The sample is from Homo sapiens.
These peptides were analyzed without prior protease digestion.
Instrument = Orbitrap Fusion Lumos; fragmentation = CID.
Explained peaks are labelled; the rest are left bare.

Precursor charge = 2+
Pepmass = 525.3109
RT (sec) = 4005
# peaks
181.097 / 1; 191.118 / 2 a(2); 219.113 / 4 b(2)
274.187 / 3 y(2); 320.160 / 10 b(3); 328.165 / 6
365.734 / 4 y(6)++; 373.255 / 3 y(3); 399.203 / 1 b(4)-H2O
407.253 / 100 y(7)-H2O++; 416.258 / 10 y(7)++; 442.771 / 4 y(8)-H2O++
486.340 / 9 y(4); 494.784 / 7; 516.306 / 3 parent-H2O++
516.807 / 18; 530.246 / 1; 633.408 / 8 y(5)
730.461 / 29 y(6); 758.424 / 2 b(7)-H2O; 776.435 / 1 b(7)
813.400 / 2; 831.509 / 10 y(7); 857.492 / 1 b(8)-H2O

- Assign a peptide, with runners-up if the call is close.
  FATPFLVVR (prob. 99%)